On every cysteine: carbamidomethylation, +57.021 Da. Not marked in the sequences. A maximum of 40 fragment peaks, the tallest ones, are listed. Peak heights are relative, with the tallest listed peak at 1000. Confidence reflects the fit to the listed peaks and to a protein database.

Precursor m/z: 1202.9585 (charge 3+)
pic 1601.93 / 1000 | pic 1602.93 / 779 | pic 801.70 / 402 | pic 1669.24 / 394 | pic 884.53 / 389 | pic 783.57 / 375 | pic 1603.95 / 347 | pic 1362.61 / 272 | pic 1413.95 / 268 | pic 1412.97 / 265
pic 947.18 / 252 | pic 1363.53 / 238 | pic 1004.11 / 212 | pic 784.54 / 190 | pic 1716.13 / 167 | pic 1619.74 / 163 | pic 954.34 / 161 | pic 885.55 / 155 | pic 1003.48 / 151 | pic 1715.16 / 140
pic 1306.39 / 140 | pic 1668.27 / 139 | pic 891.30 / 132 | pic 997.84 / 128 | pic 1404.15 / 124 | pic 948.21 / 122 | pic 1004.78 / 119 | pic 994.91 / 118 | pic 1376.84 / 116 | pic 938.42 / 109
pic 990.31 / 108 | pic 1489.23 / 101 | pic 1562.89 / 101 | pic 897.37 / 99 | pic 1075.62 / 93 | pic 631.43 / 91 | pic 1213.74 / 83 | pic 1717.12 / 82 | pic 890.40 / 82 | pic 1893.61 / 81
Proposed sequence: MDREVPYALTFDDILLLPQYSEITPTDVVPR (confidence 0.90)
Modified residues: none
Formula: C164H256N38O51S
Precursor error: +5.8 ppm
Explained intensity: 57%
Cleavages seen: 11 of 30
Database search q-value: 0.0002
Protein's organism: Bdellovibrio bacteriovorus
Peak labels:
  631.43 b5
  783.57 y7
  784.54 y7 iso1
  801.70 y14^2
  884.53 y8
  885.55 y8 iso1
  890.40 b15^2
  938.42 b16-H2O^2 or b16-NH3^2
  947.18 b16^2
  994.91 b17-H2O^2
  997.84 y9
  1003.48 b17^2
  1075.62 b9
  1213.74 y11
  1362.61 b23^2
  1376.84 y12
  1412.97 b24^2
  1489.23 y26^2
  1601.93 y14
  1668.27 b29^2
  1715.16 y15
  1716.13 y15 iso1

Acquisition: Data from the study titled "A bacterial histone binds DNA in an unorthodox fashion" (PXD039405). Recorded for this sample: organism: Bdellovibrio bacteriovorus; material: cells; extract: sucrose gradient top fraction (soluble cytosolic proteins); method: LTQ Orbitrap Velos, CID, 120 min stepped gradient. The proteins were cleaved with trypsin. The experiment used CID for fragmentation. The fragment scans are low resolution (about ±0.5 m/z).